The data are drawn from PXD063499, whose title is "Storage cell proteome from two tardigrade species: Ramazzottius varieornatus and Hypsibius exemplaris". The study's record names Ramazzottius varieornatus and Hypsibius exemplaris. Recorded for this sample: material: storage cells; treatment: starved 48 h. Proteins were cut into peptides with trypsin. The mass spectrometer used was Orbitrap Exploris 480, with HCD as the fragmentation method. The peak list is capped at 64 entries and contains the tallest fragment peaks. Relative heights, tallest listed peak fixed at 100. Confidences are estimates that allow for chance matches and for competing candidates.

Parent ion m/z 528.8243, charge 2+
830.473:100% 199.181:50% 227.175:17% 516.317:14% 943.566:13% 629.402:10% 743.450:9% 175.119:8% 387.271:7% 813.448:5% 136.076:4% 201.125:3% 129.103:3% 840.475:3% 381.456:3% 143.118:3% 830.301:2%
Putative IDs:
  LLSNLEIVR, 0.99
Modifications: none | Elemental formula: C47H85N13O14 | Precursor error: +0.1 ppm | Explained intensity: 93% | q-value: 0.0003 | From protein: Aconitate hydratase, mitochondrial (RvY_13534-1, A0A1D1VN69) | Observed mass: 1055.634 Da | Residues the ladder does not order: I7-V8
Labelled peaks:
830.473:100%[y7] 199.181:50%[a2] 227.175:17%[b2] 516.317:14%[y4] 943.566:13%[y8] 629.402:10%[y5] 743.450:9%[y6] 175.119:8%[y1] 387.271:7%[y3] 813.448:5%[y7-NH3] 136.076:4%[n/a] 201.125:3%[LS internal] 129.103:3%[n/a] 840.475:3%[n/a] 381.456:3%[n/a] 143.118:3%[n/a] 830.301:2%[n/a]